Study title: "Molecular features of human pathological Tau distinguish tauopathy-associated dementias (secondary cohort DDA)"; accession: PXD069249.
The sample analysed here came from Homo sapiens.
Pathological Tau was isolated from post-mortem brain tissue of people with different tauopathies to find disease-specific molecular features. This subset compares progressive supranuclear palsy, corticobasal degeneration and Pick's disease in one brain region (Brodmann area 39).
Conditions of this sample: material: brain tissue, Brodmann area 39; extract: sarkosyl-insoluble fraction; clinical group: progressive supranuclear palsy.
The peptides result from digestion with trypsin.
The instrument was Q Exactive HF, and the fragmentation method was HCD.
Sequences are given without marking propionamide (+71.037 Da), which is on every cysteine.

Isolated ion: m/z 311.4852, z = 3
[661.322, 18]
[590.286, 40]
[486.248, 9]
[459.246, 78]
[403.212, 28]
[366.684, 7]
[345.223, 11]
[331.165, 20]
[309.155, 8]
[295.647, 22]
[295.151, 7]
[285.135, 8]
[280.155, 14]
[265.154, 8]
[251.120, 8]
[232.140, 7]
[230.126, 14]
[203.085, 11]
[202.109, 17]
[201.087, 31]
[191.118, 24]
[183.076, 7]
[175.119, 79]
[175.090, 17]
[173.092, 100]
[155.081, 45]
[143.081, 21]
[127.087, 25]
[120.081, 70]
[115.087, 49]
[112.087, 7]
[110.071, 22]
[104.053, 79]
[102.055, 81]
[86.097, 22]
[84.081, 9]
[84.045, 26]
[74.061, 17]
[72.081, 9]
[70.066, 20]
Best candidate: AEAAMFHR
Confidence: 99%
Could also be: none
Modifications: none
Calculated monoisotopic mass: 931.4334 Da
Precursor error: +0.4 ppm
From protein: Isoform M1 of Pyruvate kinase PKM (PKM, P14618-2)
Species: Homo sapiens
Neutral mass: 931.434 Da
Order not fixed by the main ion series: A1-E2, F6-H7
Assigned peaks: {"Imm-E-H2O": 84.045, "Imm-E": 102.055, "Imm-M": 104.053, "Imm-H": 110.071, "Imm-R-NH3": 112.087, "internal AA-CO": 115.087, "Imm-F": 120.081, "internal AA": 143.081, "a2+": 173.092, "internal AM-CO": 175.090, "y1+": 175.119, "b2-H2O+": 183.076, "b2+": 201.087, "internal AM": 203.085, "y3++": 230.126, "internal FH": 285.135, "y2-NH3+": 295.151, "y4++": 295.647, "y5++": 331.165, "y6++": 366.684, "y3+": 459.246, "y4+": 590.286, "y5+": 661.322}